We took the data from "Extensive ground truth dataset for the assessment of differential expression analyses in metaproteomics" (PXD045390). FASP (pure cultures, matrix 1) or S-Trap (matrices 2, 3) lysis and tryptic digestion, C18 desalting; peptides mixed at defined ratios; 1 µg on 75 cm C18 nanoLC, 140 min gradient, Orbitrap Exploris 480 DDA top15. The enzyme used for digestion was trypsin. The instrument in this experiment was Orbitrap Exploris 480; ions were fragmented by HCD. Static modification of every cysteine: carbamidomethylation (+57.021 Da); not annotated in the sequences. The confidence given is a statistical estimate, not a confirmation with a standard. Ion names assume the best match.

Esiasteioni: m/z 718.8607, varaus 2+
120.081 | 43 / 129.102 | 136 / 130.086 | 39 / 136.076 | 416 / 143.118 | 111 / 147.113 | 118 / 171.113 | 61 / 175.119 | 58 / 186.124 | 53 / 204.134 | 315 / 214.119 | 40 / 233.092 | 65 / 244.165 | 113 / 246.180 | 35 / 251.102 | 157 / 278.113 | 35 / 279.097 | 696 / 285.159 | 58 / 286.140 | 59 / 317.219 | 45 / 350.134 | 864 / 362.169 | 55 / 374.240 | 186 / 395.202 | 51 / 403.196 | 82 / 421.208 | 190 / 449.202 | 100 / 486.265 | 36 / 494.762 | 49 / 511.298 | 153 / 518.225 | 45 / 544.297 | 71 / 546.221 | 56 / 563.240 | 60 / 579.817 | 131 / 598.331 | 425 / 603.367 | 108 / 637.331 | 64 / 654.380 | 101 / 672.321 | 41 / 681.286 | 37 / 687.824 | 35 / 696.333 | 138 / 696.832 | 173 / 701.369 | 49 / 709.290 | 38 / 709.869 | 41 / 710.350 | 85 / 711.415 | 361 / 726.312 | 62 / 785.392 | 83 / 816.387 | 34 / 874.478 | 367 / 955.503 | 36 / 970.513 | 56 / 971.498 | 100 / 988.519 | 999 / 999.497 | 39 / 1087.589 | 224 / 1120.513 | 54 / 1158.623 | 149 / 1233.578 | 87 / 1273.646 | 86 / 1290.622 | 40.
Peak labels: [(988.519, "y9"), (350.134, "b3"), (279.097, "b2"), (598.331, "y6"), (136.076, "Y immonium"), (874.478, "y8"), (711.415, "y7"), (204.134, "y2"), (1087.589, "y10"), (421.208, "a4"), (374.240, "y4"), (251.102, "a2"), (511.298, "y5"), (1158.623, "y11"), (129.102, "y1-H2O"), (579.817, "y11(2+)"), (147.113, "y1"), (143.118, "internal AV-CO"), (449.202, "b4"), (971.498, "y9-NH3"), (1233.578, "b11"), (1273.646, "y12"), (710.350, "precursor-NH3(2+)"), (544.297, "y10(2+)"), (637.331, "y12(2+)"), (726.312, "b6"), (171.113, "internal AV"), (563.240, "b5"), (286.140, "internal DAV"), (546.221, "b5-NH3"), (970.513, "y9-H2O"), (1120.513, "b10"), (186.124, "y2-H2O"), (395.202, "internal ISHG"), (494.762, "y9(2+)"), (317.219, "y3"), (214.119, "internal VN"), (1290.622, "b12"), (130.086, "y1-NH3"), (709.290, "b6-NH3"), (278.113, "internal NY")]
Candidate: YDAVNYISHGIGK, 99%
Mods: none | Molecular formula: C65H97N17O20 | Precursor error: -1.9 ppm | Matched intensity: 83% | Cleavages seen: 12 of 12 | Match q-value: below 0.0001 | Measured neutral mass: 1435.707 Da | Order not fixed by the main ion series: none